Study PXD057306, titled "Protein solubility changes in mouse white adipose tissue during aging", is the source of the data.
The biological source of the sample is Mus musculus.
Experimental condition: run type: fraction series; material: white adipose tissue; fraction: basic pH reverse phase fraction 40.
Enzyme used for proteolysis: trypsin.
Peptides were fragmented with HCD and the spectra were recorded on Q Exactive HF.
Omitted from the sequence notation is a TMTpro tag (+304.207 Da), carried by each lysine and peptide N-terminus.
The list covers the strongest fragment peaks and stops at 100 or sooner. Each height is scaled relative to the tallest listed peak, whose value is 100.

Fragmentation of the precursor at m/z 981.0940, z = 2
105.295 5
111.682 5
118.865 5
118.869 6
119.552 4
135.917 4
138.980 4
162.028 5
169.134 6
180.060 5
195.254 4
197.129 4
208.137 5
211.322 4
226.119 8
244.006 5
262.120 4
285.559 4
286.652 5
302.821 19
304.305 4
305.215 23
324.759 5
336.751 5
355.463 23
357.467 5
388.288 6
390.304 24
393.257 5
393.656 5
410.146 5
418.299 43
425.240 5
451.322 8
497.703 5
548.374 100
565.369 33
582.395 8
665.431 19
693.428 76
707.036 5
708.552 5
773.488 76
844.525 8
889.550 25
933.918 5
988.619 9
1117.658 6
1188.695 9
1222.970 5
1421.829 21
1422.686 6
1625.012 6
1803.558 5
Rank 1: IFQPVVEAPGAPK (99%)
Modified residues: only the fixed ones
Elemental formula: C80[13C]14H151N17[15N]4O23
Precursor error: +4.7 ppm
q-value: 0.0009
Organism: Mus musculus
Order taken from the database: P4-V5, P9-A11
Fragment assignments:
169.134 int. PV-28
197.129 int. PV
226.119 int. QP
305.215 whole tag
390.304 a(1)
418.299 b(1)
425.240 int. PVVE
451.322 y(1)
548.374 y(2)
565.369 b(2)
665.431 a(3)
693.428 b(3)
773.488 y(5)
844.525 y(6)
889.550 b(5)
988.619 b(6)
1117.658 b(7)
1188.695 b(8)